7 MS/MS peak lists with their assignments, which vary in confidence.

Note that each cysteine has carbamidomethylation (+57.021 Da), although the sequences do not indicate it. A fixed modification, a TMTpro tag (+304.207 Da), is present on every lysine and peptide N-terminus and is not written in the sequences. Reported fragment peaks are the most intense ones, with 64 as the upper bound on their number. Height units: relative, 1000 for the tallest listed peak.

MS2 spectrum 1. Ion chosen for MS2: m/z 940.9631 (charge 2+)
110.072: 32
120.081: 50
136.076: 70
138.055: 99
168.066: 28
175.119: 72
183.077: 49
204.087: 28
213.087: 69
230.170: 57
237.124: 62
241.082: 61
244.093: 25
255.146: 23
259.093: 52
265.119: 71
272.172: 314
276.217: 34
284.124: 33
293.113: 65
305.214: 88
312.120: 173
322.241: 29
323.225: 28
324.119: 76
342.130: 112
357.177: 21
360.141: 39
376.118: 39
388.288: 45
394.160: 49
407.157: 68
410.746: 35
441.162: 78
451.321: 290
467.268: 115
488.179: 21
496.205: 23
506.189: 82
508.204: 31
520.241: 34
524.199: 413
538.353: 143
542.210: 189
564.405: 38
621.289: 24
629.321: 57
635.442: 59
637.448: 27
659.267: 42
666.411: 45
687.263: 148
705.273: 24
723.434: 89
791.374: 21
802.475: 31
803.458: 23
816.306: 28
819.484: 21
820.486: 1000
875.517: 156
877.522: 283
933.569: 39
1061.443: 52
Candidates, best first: unknown

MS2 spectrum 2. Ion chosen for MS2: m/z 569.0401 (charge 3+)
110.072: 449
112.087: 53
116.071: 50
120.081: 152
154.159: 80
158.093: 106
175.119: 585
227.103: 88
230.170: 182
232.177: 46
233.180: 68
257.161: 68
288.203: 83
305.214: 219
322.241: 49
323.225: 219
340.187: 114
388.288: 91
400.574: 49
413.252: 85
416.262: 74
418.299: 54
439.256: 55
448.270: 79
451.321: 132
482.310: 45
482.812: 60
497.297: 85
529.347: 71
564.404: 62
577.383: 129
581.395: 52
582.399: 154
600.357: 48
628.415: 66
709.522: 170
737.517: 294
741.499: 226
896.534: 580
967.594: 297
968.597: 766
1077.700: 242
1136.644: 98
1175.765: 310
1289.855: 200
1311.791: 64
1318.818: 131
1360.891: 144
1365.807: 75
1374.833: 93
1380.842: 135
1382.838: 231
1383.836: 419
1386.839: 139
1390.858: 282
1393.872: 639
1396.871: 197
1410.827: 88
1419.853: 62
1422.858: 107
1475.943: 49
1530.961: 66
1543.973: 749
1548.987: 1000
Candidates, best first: none found

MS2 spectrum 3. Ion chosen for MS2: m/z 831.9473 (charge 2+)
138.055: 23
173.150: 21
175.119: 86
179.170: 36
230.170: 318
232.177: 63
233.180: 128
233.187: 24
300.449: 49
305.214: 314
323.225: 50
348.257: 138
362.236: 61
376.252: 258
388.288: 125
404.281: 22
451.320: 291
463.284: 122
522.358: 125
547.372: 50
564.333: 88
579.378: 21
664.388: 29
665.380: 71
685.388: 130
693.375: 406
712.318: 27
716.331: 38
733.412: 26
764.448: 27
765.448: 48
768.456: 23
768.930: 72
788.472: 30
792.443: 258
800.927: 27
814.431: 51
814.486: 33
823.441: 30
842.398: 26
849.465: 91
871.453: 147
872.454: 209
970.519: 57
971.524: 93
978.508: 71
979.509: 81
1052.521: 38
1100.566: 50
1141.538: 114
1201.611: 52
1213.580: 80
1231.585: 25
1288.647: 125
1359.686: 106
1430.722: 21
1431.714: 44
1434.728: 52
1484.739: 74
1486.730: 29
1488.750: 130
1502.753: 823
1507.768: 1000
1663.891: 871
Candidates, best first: no peptide assigned

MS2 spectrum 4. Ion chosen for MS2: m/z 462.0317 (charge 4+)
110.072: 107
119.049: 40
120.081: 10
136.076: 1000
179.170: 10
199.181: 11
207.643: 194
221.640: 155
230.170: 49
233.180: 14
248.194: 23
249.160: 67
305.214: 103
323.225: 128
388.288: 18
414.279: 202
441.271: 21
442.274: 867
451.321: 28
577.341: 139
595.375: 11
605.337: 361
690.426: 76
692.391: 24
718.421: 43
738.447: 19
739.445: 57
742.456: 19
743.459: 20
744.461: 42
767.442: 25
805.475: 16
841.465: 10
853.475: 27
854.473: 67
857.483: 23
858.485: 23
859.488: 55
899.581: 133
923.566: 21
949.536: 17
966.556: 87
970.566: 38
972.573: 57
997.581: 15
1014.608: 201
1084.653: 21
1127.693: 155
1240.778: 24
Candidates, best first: none found

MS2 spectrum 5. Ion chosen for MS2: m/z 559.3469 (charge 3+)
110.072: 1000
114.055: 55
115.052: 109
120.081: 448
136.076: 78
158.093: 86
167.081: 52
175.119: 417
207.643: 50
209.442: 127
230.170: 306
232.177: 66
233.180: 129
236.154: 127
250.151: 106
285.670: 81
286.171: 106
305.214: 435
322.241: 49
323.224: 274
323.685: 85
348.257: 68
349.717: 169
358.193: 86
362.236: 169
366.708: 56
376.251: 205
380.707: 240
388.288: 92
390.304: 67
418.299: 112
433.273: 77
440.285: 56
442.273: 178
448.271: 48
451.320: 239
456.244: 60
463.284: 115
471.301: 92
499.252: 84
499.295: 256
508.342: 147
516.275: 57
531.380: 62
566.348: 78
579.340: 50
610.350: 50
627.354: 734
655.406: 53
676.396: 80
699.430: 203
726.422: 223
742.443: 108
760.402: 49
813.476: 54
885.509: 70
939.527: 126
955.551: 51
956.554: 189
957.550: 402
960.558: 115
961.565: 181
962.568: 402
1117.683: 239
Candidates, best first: no reliable match

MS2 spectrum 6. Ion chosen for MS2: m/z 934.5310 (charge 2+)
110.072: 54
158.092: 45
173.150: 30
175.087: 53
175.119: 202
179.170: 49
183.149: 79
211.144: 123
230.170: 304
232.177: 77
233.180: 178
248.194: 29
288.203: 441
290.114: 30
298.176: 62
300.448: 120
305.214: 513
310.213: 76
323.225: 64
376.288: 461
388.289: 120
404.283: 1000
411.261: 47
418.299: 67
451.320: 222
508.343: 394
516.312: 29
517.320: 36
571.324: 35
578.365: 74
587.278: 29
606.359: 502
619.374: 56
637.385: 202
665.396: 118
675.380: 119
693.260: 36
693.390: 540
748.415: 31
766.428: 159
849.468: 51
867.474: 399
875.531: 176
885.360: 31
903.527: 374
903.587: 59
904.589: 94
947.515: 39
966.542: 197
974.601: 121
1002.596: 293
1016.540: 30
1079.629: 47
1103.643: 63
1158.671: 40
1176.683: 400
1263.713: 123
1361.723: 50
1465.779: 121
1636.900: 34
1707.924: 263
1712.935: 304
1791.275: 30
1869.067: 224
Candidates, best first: unknown

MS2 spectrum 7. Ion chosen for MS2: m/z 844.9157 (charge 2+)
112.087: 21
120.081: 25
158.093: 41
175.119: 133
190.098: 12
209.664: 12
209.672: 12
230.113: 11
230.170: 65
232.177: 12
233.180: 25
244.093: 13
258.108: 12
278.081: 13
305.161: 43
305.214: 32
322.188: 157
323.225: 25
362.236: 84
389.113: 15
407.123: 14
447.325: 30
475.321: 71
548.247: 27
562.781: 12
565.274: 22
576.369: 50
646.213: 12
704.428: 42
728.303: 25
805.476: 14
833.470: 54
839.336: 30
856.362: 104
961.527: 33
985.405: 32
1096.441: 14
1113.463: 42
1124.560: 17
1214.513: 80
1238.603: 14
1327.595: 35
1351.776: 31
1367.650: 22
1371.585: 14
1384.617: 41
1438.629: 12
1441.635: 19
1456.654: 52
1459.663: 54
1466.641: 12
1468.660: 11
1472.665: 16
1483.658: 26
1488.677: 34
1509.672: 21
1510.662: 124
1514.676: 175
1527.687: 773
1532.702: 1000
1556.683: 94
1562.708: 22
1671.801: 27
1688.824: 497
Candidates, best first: none found

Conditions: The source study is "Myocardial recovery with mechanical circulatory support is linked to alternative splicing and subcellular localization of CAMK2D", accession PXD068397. In terms of species, the sample is from Homo sapiens. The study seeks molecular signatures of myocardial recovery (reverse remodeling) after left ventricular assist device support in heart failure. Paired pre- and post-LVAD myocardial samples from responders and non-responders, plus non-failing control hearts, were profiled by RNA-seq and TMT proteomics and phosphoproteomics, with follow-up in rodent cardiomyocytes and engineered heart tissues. Enzyme: trypsin. Instrument = Q Exactive HF-X. Fragment peaks have been charge-reduced to 1+ wherever their charge could be determined.